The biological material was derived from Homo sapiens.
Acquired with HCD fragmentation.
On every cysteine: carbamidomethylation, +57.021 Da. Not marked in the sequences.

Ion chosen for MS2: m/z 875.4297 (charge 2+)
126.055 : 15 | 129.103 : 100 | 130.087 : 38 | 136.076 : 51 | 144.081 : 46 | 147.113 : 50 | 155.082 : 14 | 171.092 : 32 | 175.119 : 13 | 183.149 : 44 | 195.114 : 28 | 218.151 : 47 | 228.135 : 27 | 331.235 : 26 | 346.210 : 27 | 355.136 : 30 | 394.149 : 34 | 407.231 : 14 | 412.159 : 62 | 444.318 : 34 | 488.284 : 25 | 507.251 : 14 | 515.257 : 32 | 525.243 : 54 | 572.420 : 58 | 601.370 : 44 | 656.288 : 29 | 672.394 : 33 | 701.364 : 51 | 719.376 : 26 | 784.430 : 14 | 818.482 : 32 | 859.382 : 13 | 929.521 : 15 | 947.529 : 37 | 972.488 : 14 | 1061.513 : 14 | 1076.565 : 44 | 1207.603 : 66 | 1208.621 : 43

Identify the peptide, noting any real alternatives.
#1 SGGGGGGLMEEMN[Deamidated]KLLAK, probability 99%

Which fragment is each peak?
129.10: y(1)-18 | 130.09: y(1)-17 | 147.11: y(1) | 218.15: y(2) | 228.14: int GGL | 331.24: y(3) | 355.14: b(6)-18 | 412.16: b(7)-18 | 444.32: y(4) | 525.24: b(8)-18 | 572.42: y(5) | 656.29: b(9)-18 | 818.48: y(7) | 929.52: y(8)-18 | 947.53: y(8) | 1076.57: y(9) | 1207.60: y(10)

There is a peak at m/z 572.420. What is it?
The ion y(5) gives the peak at m/z 572.420; it corresponds to the last 5 residues (KLLAK), charge 1+.

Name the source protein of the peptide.
Ena/VASP-like protein (EVL, Q9UI08), residues 260 to 277.